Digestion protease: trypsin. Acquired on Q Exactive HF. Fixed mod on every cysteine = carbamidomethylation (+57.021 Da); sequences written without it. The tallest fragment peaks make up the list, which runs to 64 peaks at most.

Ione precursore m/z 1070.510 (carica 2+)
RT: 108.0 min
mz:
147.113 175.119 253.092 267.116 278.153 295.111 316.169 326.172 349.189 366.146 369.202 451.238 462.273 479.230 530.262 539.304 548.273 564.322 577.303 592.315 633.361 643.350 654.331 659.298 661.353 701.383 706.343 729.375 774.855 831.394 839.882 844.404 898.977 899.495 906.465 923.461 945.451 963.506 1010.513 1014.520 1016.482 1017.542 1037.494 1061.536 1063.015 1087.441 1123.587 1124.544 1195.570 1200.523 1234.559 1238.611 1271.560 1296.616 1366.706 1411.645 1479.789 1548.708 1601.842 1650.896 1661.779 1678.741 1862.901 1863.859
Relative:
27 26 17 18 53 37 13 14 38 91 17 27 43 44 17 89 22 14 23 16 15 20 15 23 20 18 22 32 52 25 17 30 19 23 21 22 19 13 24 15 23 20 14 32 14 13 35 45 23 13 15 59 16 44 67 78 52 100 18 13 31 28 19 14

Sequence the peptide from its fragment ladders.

Precursor neutral mass is 2139.005 Da (m/z 1070.510, charge state 2+).

In the y series, reading runs from the C-terminus and begins at water plus a proton (19.018):
y1 147.113: +128.095 = K
y2 278.153: +131.040 = M
y3 349.189: +71.036 = A
y4 462.273: +113.084 = L/I
y5 577.303: +115.030 = D
y6 706.343: +129.040 = E
y8 906.465: +200.122 = a gap that may be L/I + S, or T + V (this step gives no order)
y9 1037.494: +131.029 = M
y10 1124.544: +87.050 = S
y11 1195.570: +71.026 = A
y12 1296.616: +101.046 = T
y13 1411.645: +115.029 = D
y14 1548.708: +137.063 = H
y15 1661.779: +113.071 = L/I
MH+ - last y ion: 478.23 = a gap, not read here

b series, N-terminal residue first, counted from a proton (1.007):
b2 295.111: +294.104 = a gap that may be F + M(+15.99), or M + Y (this step gives no order)
b3 366.146: +71.035 = A
b4 479.230: +113.084 = L/I
b5 592.315: +113.085 = L/I
b6 729.375: +137.060 = H
b7 844.404: +115.029 = D
b8 945.451: +101.047 = T
b9 1016.482: +71.031 = A
b11 1234.559: +218.077 = a gap that may be A + M(+15.99), or M + S (this step gives no order)
b(n) 1678.741: +444.182 = a gap, not read here

From these steps alone: [294.104]ALLHDTASM[200.122]EDLAMK. Read L as L or I.

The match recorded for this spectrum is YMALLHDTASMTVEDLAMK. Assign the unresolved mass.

Gap 294.104 -> YM (294.104)
Gap 200.122 -> TV (200.116)
The peptide's calculated mass is 2139.005 Da.

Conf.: 99%
Peak identities:
147.113,y1
278.153,y2
349.189,y3
462.273,y4
577.303,y5
706.343,y6
906.465,y8
1037.494,y9
1124.544,y10
1195.570,y11
1296.616,y12
1411.645,y13
1548.708,y14
774.855,y14++
1661.779,y15
831.394,y15++
923.461,y17++
295.111,b2
366.146,b3
479.230,b4
592.315,b5
729.375,b6
844.404,b7
945.451,b8
1016.482,b9
1234.559,b11
1678.741,b15
839.882,b15++
659.298,b12-H2O++
267.116,a2
451.238,a4
564.322,a5
701.383,a6
253.092,int(HD)
316.169,int(MAL)
Another precursor seems to contribute: LTEFGIIKDLNEIDGIGHR, charge 2, m/z 1070.58; its peaks: y1 175.119, y3 369.202, y5 539.304, b5 548.273, y6 654.331, b6 661.353, y10 1123.587, y11 1238.611, y12 1366.706, y13 1479.789, b14 1601.842